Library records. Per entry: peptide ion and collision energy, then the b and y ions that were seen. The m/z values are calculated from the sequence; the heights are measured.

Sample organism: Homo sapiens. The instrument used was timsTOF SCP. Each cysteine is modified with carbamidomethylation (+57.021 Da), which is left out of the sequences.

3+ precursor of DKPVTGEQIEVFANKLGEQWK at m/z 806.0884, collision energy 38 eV
244.13 590 = b2
333.19 477 = y2
364.18 538 = b7^2+
428.21 674 = b8^2+
440.25 999 = b4
444.75 643 = y7^2+
461.25 477 = y3
501.77 462 = y8^2+
537.29 409 = y9^2+
541.30 204 = b5
549.28 484 = b10^2+
590.29 227 = y4
610.82 416 = y10^2+
647.31 939 = y5
660.36 386 = y11^2+
672.35 235 = b12^2+
724.88 659 = y12^2+
760.40 431 = y6
781.42 439 = y13^2+
845.45 265 = y14^2+
855.42 197 = b8
888.49 447 = y7
938.48 583 = y16^2+
968.50 166 = b9
978.51 159 = b18^2+
989.01 628 = y17^2+
1002.54 174 = y8
1073.57 379 = y9
1087.07 764 = y19^2+
1097.55 484 = b10
1220.64 204 = y10

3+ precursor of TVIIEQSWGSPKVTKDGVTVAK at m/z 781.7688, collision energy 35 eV
201.12 348 = b2
314.21 414 = b3
317.22 329 = y3
418.27 999 = y4
427.29 210 = b4
556.33 250 = b5
574.36 375 = y6
621.87 427 = y12^2+
684.39 59 = b6
689.38 164 = y7
693.90 427 = y14^2+
786.94 460 = y15^2+
830.46 453 = y16^2+
894.49 59 = y17^2+
959.01 565 = y18^2+
1014.53 145 = b9
1015.55 572 = y19^2+
1072.09 552 = y20^2+

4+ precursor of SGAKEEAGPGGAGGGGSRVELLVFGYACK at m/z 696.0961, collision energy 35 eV
271.13 402 = y4^2+
307.14 597 = y2
373.17 460 = y6^2+
378.18 791 = y3
414.20 302 = b9^2+
442.71 338 = b10^2+
471.22 999 = b11^2+
541.24 79 = y4
598.27 302 = y5
602.28 86 = b6
673.32 323 = b7
730.34 489 = b8
745.33 424 = y6
828.43 172 = y15^2+
844.40 280 = y7
856.40 589 = b20^2+
856.94 165 = y16^2+
884.41 208 = b10
885.45 417 = y17^2+
912.95 460 = b21^2+
969.49 72 = b22^2+
977.99 424 = y20^2+

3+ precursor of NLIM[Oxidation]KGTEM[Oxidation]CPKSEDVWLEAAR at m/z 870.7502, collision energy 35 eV
228.13 876 = b2
317.19 728 = y3
341.22 666 = b3
446.24 419 = y4
488.25 518 = b4
559.32 888 = y5
616.35 691 = b5
652.34 469 = y11^2+
718.34 987 = b12^2+
745.40 888 = y6
959.49 617 = y8
969.44 999 = y16^2+
997.95 641 = y17^2+
1026.47 506 = b17^2+
1062.00 506 = y18^2+
1088.54 666 = y9
1175.57 579 = y10

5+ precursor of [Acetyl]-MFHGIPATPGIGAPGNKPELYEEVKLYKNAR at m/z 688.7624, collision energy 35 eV
258.11 313 = b4^2+
360.20 394 = y3
398.69 557 = b7^2+
446.77 727 = y7^2+
449.22 503 = b8^2+
458.19 720 = b3
488.29 299 = y4
515.21 999 = b4
611.31 612 = b12^2+
625.35 313 = y10^2+
628.29 612 = b5
651.36 204 = y5
725.34 272 = b6
763.42 537 = y12^2+
764.44 428 = y6
796.38 245 = b7
892.54 387 = y7
893.46 421 = b18^2+
897.43 544 = b8
991.60 435 = y8
1074.58 387 = y18^2+
1120.65 61 = y9
1138.61 883 = y20^2+
1249.69 564 = y10

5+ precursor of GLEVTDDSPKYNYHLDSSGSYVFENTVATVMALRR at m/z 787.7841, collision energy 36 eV
300.16 685 = b3
399.22 314 = b4
423.75 751 = y7^2+
459.27 926 = y8^2+
500.27 146 = b5
508.81 569 = y9^2+
559.33 605 = y10^2+
616.35 642 = y11^2+
646.38 95 = y5
660.31 66 = b12^2+
680.87 379 = y12^2+
730.33 190 = b7
745.45 408 = y6
754.41 999 = y13^2+
803.94 656 = y14^2+
810.37 518 = b14^2+
846.50 408 = y7
866.91 496 = b15^2+
885.47 95 = y15^2+
917.53 416 = y8
924.43 423 = b16^2+
928.99 139 = y16^2+
957.50 255 = y17^2+
967.94 277 = b17^2+
1016.60 190 = y9
1083.48 416 = b20^2+
1102.04 467 = y20^2+
1165.02 401 = b21^2+
1205.57 335 = b11

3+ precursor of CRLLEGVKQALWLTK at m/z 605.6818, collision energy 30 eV
248.16 567 = y2
361.24 765 = y3
430.22 477 = b3
494.30 648 = y8^2+
542.80 522 = b9^2+
543.31 666 = b4
547.32 450 = y4
634.86 711 = b11^2+
672.35 999 = b5
727.90 603 = b12^2+
729.37 648 = b6
731.45 90 = y6
828.44 432 = b7
834.97 81 = b14^2+
859.50 351 = y7
956.53 351 = b8